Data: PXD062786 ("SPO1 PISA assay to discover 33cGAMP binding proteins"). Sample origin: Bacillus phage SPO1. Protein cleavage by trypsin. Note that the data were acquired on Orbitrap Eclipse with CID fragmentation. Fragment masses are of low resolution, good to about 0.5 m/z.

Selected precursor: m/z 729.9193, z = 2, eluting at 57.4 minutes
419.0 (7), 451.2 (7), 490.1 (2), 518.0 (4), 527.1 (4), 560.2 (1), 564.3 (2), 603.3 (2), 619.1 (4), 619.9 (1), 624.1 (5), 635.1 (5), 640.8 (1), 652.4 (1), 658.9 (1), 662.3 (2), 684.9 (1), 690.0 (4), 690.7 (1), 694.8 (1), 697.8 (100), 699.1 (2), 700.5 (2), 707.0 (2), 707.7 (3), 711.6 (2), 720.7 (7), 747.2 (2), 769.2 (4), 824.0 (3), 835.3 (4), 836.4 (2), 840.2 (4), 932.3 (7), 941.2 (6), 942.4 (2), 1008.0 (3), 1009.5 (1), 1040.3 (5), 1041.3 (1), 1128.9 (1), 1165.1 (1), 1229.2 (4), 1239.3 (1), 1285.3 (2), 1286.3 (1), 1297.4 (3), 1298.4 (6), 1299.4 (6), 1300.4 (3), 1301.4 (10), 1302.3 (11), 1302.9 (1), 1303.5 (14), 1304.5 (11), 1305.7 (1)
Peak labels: {"527.1": "y5", "769.2": "y8 +GAN", "840.2": "y9 +A", "941.2": "y10 +T", "1040.3": "y11 +V", "419.0": "b1 +(tmtpro)-N", "518.0": "b2 +V", "619.1": "b3 +T", "690.0": "b4 +A", "932.3": "b7 +GAN", "624.1": "y6-NH3", "720.7": "precursor-H2O^2", "619.9": "b3 isotope", "1041.3": "y11 isotope"}
Interpretation: (tmtpro)-NVTAGANPVGVR - 99%
Elemental formula: C56[13C]7H108N18[15N]2O19; Monoisotopic mass: 1457.8275 Da; Precursor error: -2.4 ppm; Explained intensity: 21%; Bonds covered: 5 of 11; Precursor neutral mass: 1457.824 Da; Stretches of unproven order: G5-N7, P8-R12